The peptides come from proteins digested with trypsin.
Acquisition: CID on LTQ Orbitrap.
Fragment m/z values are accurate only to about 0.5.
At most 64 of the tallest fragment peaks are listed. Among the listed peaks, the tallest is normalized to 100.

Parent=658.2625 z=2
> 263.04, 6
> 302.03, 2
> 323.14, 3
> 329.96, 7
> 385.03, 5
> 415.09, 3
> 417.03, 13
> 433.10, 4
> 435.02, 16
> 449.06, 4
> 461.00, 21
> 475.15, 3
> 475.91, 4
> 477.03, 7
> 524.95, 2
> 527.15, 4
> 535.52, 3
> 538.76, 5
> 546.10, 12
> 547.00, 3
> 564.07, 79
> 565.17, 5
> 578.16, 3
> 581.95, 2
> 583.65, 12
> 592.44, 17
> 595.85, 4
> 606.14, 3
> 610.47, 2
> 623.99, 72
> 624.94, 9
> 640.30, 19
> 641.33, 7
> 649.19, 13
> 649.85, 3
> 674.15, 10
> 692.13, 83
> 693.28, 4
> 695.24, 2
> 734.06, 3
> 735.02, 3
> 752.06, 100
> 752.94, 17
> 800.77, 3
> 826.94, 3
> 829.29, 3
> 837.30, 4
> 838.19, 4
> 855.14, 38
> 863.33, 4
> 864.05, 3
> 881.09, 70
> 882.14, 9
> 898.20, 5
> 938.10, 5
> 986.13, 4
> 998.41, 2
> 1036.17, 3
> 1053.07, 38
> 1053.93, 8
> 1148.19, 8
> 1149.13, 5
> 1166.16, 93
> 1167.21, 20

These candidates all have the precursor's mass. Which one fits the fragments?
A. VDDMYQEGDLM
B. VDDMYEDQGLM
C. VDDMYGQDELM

A, i.e. VDDMYQEGDLM. b and y ions matched in the spectrum: 14 for A, 10 for B and 9 for C.

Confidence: very high
Labelled peaks: 752.06 b6 | 1166.16 b10 | 692.13 y6 | 564.07 y5 | 623.99 b5 | 881.09 b7 | 1053.07 b9 | 855.14 y7 | 461.00 b4 | 1167.21 b10 13C | 752.94 b6 13C | 435.02 y4 | 417.03 y4-H2O | 649.19 prec-H2O^2+ | 546.10 y5-H2O | 674.15 y6-H2O | 882.14 b7 13C | 624.94 b5 13C | 1053.93 b9 13C | 1148.19 b10-H2O | 329.96 b3 | 263.04 y2 | 938.10 b8 | 1149.13 b10-H2O 13C | 565.17 y5 13C | 838.19 y7-NH3 | 693.28 y6 13C | 986.13 y8 | 734.06 b6-H2O | 547.00 y5-H2O 13C | 864.05 b7-NH3 | 1036.17 b9-NH3 | 302.03 a3